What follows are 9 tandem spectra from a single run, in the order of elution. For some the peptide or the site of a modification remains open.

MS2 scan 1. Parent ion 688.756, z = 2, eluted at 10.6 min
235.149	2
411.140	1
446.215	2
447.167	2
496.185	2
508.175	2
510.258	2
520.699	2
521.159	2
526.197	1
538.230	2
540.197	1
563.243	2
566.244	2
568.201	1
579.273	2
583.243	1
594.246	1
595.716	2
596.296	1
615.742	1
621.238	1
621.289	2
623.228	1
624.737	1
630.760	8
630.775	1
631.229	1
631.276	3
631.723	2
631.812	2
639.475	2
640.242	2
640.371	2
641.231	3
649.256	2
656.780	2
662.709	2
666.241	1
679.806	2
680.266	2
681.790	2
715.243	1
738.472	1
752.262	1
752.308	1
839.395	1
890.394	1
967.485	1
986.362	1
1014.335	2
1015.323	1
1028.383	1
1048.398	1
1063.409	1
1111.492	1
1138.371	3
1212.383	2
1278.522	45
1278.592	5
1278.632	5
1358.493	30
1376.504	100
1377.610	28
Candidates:
1. EGSDHSSS[+79.9663]FESK - 0.30
2. EGSDHS[+79.9663]SSFESK - 0.25
3. EGSDHSS[+79.9663]SFESK - 0.20
4. EGSDHSSSFES[+79.9663]K - 0.10
Protein: PHD finger protein 3 (PHF3, Q92576)
Peak annotations for the leading candidate: 510.26 y4 | 595.72 y10++ | 526.20 b5 | 1014.34 b9 | 579.27 y5-H3PO4 | 890.39 y8-H3PO4 | 508.18 b5-H2O | 1212.38 b11-H2O | 1376.50 parent

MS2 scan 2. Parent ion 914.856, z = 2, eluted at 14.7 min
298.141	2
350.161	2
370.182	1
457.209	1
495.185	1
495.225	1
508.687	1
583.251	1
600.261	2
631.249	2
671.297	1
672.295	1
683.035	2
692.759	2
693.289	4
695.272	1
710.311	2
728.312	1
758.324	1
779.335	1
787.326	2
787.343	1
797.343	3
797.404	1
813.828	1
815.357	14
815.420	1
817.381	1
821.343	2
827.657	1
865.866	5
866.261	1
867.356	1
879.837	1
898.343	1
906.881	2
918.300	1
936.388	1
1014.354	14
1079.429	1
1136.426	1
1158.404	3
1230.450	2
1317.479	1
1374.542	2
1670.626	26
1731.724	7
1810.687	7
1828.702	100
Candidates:
1. ASPAEGSAGSPGS[+79.9663]PTC[+57.0215]C[+57.0215]R - 0.90
Mods: phosphorylation on S13, carbamidomethylation on C16 and carbamidomethylation on C17
Chemical formula: C67H110N23O31PS2
Calculated mass: 1827.6917 Da
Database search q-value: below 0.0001
Protein: Killer cell lectin-like receptor subfamily G member 2 (KLRG2, A4D1S0)
Peak annotations: 495.19 y3 | 693.29 y5 | 1014.35 y8 | 1158.40 y10 | 1670.63 y16 | 600.26 b7 | 671.30 b8 | 728.31 b9 | 815.36 b10 | 1136.43 b13 | 495.23 b6-H2O | 710.31 b9-H2O | 797.34 b10-H2O | 865.87 parent-H3PO4++ | 1828.70 parent | 298.14 int. PAE

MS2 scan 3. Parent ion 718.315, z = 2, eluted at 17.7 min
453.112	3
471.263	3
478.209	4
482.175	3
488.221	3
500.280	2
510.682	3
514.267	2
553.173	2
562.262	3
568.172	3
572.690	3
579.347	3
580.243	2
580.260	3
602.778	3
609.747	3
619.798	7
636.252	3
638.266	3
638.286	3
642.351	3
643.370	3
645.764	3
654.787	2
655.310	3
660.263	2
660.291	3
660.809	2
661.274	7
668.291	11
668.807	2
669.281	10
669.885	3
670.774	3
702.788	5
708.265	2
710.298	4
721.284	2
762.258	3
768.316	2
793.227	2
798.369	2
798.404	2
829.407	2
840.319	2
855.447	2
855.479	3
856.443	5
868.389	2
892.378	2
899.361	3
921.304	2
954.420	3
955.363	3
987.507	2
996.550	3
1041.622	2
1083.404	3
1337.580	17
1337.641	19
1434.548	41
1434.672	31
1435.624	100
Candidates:
1. VPGVENSDS[+79.9663]PAQR - 0.90
Mods: phosphorylation on S9
Chemical formula: C55H91N18O25P
Calculated mass: 1434.6140 Da
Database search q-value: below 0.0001
Protein: Protein phosphatase 1 regulatory subunit 12C (PPP1R12C, Q9BZL4)
Peak annotations: 471.26 y4 | 638.27 y5 | 840.32 y7 | 1083.40 y9 | 798.37 b8 | 655.31 y6-H3PO4 | 619.80 y12-H3PO4++ | 660.26 y12-NH3++

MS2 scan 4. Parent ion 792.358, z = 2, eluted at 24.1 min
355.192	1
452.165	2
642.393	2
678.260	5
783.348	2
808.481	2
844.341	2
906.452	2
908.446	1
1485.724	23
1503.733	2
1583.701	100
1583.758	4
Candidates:
1. RQS[+79.9663]PEPS[+79.9663]PVTLGR - 0.90
Mods: phosphorylation on S3 and phosphorylation on S7
Chemical formula: C60H104N20O26P2
Calculated mass: 1582.6906 Da
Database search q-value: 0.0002
Protein: Bromodomain adjacent to zinc finger domain protein 1A (BAZ1A, Q9NRL2)
Peak annotations: 642.39 y6 | 906.45 y8 | 452.17 b3 | 678.26 b5 | 808.48 y8-H3PO4 | 844.34 b7-H3PO4 | 783.35 parent-H2O++ | 1583.70 parent

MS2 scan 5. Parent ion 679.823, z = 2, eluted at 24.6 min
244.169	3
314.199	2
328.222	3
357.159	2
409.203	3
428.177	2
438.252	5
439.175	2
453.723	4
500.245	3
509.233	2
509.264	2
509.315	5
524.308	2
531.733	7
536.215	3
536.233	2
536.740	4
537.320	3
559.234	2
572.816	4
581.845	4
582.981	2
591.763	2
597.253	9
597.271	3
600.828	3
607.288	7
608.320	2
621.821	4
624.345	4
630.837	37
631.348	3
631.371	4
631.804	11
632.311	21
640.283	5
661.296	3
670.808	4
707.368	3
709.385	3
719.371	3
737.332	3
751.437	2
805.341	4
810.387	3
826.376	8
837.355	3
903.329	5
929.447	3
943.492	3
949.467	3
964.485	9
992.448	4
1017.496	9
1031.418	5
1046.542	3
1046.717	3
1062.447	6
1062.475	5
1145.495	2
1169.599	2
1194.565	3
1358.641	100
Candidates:
1. TLIKS[+79.9663]EPVS[+79.9663]PK - 0.99
Mods: phosphorylation on S5 and phosphorylation on S9
Chemical formula: C54H97N13O23P2
Calculated mass: 1357.6296 Da
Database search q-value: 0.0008
Protein: Chromodomain-helicase-DNA-binding protein 9 (CHD9, Q3L8U1)
Peak annotations: 244.17 y2 | 607.29 y5 | 903.33 y7 | 1031.42 y8 | 328.22 b3 | 509.32 y5-H3PO4 | 805.34 y7-H3PO4 | 1046.54 y9-H3PO4 | 751.44 b7-H3PO4 | 1017.50 b9-H3PO4 | 509.26 b9-H3PO4++ | 630.84 parent-H3PO4++ | 670.81 parent-H2O++ | 1358.64 parent

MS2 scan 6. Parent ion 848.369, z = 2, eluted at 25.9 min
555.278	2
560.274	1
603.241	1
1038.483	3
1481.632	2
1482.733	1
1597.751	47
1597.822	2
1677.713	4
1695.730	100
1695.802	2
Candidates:
1. DVYLS[+79.9663]PRDDGYSTK - 0.90
Mods: phosphorylation on S5
Chemical formula: C70H107N18O29P
Calculated mass: 1694.7189 Da
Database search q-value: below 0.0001
Peak annotations: 555.28 y5 | 1038.48 y9 | 603.24 y10++ | 1481.63 y12 | 1482.73 y13-H3PO4 | 560.27 b5-H3PO4 | 1695.73 parent

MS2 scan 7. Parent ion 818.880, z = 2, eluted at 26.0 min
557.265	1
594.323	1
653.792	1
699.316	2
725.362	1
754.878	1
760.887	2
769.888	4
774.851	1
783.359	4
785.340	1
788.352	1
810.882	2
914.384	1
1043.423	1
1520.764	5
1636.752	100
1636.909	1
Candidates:
1. APAGPSLEETSVSS[+79.9663]PK - 0.55
2. APAGPSLEETSVS[+79.9663]SPK - 0.15
3. APAGPSLEETS[+79.9663]VSSPK - 0.10
4. APAGPSLEET[+79.9663]SVSSPK - 0.05
Protein: HEAT repeat-containing protein 6 (HEATR6, Q6AI08)
Peak annotations for the leading candidate: 785.34 y7 | 914.38 y8 | 1043.42 y9 | 699.32 y13++ | 783.36 y15++ | 594.32 b7 | 774.85 y15-NH3++ | 769.89 parent-H3PO4++ | 1636.75 parent

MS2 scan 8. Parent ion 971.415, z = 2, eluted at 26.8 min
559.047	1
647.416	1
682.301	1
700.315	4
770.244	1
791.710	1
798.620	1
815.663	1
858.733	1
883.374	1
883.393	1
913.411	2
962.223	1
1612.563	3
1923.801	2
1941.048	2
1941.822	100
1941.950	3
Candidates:
1. VPEASSEPFDTSS[+79.9663]PQAGR - 0.45
2. VPEASSEPFDTS[+79.9663]SPQAGR - 0.10
3. VPEASSEPFDT[+79.9663]SSPQAGR - 0.05
Peak annotations for the leading candidate: 883.37 y8 | 700.32 b7 | 682.30 b7-H2O | 1941.82 parent

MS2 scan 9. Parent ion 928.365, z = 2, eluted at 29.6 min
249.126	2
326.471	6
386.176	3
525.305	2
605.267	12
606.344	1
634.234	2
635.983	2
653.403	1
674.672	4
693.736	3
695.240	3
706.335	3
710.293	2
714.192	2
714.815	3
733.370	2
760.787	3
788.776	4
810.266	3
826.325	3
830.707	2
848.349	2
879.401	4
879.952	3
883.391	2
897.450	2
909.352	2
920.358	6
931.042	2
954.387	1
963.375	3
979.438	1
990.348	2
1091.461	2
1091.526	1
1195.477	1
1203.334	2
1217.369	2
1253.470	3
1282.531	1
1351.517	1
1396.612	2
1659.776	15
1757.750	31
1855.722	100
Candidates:
1. TFSFS[+79.9663]DDENKPPS[+79.9663]PK - 0.70
2. TFS[+79.9663]FSDDENKPPS[+79.9663]PK - 0.10
3. T[+79.9663]FSFSDDENKPPS[+79.9663]PK - 0.05
Protein: Scm-like with four MBT domains protein 1 (SFMBT1, Q9UHJ3)
Peak annotations for the leading candidate: 605.27 y5 | 733.37 y6 | 1091.46 y9 | 760.79 y12++ | 249.13 b2 | 1855.72 parent

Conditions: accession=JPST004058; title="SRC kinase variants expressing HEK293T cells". The sample was sourced from Homo sapiens. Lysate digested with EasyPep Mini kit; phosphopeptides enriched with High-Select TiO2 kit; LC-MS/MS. The peptides come from proteins digested with trypsin.